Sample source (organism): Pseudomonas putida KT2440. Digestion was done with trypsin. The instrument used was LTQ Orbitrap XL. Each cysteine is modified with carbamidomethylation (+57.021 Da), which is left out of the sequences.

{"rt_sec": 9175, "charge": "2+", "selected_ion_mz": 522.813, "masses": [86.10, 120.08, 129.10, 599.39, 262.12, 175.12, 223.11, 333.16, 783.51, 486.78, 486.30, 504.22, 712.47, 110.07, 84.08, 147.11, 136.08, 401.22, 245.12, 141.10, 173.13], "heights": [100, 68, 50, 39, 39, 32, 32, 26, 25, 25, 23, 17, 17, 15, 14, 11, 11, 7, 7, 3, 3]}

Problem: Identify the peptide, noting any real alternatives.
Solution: FNALLTPLR - confident

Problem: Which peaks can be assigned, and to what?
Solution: 86.10 immonium L/I, 120.08 immonium F, 175.12 y1, 262.12 b2, 333.16 b3, 486.30 y4, 599.39 y5, 712.47 y6, 783.51 y7

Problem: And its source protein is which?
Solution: Restriction endonuclease type IV Mrr domain-containing protein (PP_3694, Q88GM7), residues 129 to 137.

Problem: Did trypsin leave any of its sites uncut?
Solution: Count: 0.

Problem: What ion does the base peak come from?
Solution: Ion: immonium L/I. m/z: 86.10. Corresponds to the immonium ion of leucine or isoleucine.

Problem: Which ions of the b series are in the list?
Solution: b2 and b3.